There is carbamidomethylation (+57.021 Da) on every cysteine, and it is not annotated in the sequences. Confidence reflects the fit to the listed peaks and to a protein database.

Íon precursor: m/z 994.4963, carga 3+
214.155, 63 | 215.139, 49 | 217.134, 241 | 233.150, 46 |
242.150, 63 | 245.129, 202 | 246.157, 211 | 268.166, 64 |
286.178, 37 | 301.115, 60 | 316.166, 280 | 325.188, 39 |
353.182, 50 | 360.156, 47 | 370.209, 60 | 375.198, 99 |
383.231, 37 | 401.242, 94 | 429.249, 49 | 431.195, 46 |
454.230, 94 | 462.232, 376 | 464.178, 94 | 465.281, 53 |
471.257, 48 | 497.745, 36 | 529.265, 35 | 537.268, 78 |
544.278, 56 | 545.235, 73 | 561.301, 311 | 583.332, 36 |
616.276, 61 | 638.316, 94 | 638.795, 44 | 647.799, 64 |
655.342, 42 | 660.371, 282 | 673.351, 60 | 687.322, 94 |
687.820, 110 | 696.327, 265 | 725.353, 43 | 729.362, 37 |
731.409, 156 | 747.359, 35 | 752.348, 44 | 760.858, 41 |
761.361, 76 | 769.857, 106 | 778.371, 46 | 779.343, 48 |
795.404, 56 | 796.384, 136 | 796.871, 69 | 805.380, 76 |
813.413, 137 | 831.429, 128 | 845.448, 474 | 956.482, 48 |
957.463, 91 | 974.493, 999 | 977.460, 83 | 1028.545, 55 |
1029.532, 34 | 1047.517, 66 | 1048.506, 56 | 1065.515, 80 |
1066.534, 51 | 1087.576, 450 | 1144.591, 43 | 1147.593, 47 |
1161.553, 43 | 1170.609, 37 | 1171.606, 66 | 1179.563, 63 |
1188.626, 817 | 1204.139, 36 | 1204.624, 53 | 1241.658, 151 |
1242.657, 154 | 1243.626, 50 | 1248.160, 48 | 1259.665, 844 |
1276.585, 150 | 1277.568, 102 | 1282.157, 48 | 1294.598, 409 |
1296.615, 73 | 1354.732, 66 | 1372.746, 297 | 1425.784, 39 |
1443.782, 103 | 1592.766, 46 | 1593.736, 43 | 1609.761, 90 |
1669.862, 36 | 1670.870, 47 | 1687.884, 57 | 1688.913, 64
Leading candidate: QLGATTTSAYANDPFAIATIENAVVSEAR
Estimated confidence: 99%
Competing matches: none found
Elemental formula: C129H205N35O46; Precursor error: -3.6 ppm; Bond coverage: 21 of 28; Protein's organism: Gibberella zeae; Observed mass: 2980.467 Da; Order taken from the database: Q1-L2, G3-A4, S8-A9, Y10-A11, P14-F15, A28-R29
Marked peaks: 214.16 (a2), 215.14 (internal TI), 217.13 (internal PF-CO), 242.15 (b2), 245.13 (internal PF), 246.16 (y2), 268.17 (internal IAT-H2O), 286.18 (internal IAT), 301.12 (internal AND), 316.17 (internal PFA), 353.18 (b4-NH3), 360.16 (internal DPF), 370.21 (b4), 375.20 (y3), 429.25 (internal PFAI), 431.20 (internal DPFA), 454.23 (b5-NH3), 462.23 (y4), 464.18 (internal YAND), 471.26 (b5), 544.28 (y5-NH3), 561.30 (y5), 655.34 (b7-H2O), 660.37 (y6), 673.35 (b7), 731.41 (y7), 813.41 (b9-H2O), 831.43 (b9), 845.45 (y8), 956.48 (y9-H2O), 957.46 (y9-NH3), 974.49 (y9), 977.46 (b10-NH3), 1047.52 (b11-H2O), 1048.51 (b11-NH3), 1065.52 (b11), 1087.58 (y10), 1161.55 (b12-H2O), 1170.61 (y11-H2O), 1171.61 (y11-NH3), 1179.56 (b12), 1188.63 (y11), 1241.66 (y12-H2O), 1242.66 (y12-H2O 13C), 1259.67 (y12), 1276.59 (b13-H2O), 1277.57 (b13-NH3), 1294.60 (b13), 1354.73 (y13-H2O), 1372.75 (y13), 1425.78 (y14-H2O), 1443.78 (y14), 1609.76 (b16), 1670.87 (y16-NH3)

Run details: Sample organism: Fusarium graminearum. Sample conditions: extract: stress granule-enriched fraction. The protease used was trypsin. Instrument: Q Exactive.